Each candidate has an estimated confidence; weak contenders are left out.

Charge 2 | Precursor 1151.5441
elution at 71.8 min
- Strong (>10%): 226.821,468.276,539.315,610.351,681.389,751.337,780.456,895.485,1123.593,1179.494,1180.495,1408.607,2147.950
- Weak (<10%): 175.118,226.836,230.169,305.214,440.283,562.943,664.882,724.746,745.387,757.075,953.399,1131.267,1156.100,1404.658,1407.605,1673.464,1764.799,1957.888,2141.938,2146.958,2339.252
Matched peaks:
175.12 → y(1) +R
751.34 → y(5)
953.40 → y(7) +SD
1179.49 → y(9) +PE
1407.61 → y(11) +LD
468.28 → b(1) +[TMTpro]-Y
539.32 → b(2) +A
610.35 → b(3) +A
681.39 → b(4) +A
780.46 → b(5) +V
895.49 → b(6) +D
1123.59 → b(8) +LD
440.28 → a(1)
305.21 → intact tag
1180.50 → y(9) M+1
Candidate peptides:
1. [TMTpro]-YAAAVDLDPESDSYYYR, 99%
Chemical formula: C98[13C]7H149N21[15N]2O35; Calculated mass: 2301.0762 Da; Mass error: -1.1 ppm; Bonds covered: 10 of 16; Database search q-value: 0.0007; Protein match: Putative serine/threonine protein phosphatase (Bd2641, Q6MJX5); Residues: 231-247; Protein's organism: Bdellovibrio bacteriovorus; Observed mass: 2301.074 Da; Residues whose order the peaks leave open: L7-D8, P9-E10, S11-D12, S13-Y16

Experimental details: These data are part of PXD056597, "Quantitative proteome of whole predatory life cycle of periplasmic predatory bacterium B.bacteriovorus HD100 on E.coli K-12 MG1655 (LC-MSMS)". Material from Bdellovibrio bacteriovorus HD100 was analysed. Recorded for this sample: strain: HD100 and K-12 MG1655; material: cell pellet; genotype: wild type; medium: Ca/HEPES buffer. The digestion used trypsin. The instrument used was Orbitrap Fusion Lumos.